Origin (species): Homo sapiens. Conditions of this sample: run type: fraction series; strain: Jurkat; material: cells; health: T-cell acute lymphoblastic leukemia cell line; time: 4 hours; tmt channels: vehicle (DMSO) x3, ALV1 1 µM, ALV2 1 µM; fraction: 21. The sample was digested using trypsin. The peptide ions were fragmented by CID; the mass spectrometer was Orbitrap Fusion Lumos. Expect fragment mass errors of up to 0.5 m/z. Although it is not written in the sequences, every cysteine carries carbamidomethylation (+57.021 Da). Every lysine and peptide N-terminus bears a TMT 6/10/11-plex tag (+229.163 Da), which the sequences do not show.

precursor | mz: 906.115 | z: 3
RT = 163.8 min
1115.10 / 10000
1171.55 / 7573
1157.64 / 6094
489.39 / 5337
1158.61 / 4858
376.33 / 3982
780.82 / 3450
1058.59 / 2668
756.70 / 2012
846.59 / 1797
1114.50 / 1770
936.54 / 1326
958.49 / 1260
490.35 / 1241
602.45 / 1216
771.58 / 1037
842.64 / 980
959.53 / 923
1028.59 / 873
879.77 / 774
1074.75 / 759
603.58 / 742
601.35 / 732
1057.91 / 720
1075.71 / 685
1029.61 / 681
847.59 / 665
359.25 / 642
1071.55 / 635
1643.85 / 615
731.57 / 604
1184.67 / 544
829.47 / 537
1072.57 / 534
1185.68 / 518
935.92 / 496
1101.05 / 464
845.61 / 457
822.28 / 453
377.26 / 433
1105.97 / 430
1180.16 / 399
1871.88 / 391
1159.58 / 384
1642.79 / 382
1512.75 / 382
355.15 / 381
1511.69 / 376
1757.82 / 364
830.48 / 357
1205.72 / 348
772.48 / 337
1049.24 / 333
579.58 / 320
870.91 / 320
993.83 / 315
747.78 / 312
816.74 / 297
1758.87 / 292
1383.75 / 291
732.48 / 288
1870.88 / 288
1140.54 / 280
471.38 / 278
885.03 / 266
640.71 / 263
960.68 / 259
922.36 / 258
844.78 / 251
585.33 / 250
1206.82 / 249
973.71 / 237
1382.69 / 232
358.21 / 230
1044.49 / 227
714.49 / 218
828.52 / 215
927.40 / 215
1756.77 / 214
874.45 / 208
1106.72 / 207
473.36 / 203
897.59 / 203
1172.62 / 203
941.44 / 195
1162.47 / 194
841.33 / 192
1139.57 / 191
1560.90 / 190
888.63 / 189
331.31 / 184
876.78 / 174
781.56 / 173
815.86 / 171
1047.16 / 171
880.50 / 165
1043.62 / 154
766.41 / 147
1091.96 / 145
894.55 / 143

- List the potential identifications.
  {"EPEGEEQEPQEMDIDEILK": 0.99}

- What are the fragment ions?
  1157.64 b8+; 489.39 y2+; 1158.61 b8+ iso1; 376.33 y1+; 780.82 y11++; 756.70 b11++; 846.59 y5+; 1114.50 b17++; 490.35 y2+ iso1; 602.45 y3+; 771.58 b5+ or y11-H2O++; 1028.59 b7+; 1074.75 y7+; 1029.61 b7+ iso1; 847.59 y5+ iso1; 359.25 b1+; 731.57 y4+; 377.26 y1+ iso1; 1871.88 b14+ iso1; 1642.79 b12+; 1512.75 b11+ iso1; 1511.69 b11+; 1757.82 b13+; 1205.72 y8+; 1758.87 b13+ iso1; 732.48 y4+ iso1; 1870.88 b14+; 1140.54 b8-NH3+; 585.33 b3+; 1206.82 y8+ iso1; 973.71 y14++; 1382.69 b10+; 714.49 y4-NH3+; 828.52 y5-H2O+; 331.31 a1+

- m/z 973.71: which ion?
  m/z 973.71 corresponds to y14++, i.e. the last 14 residues (EQEPQEMDIDEILK), charge 2+.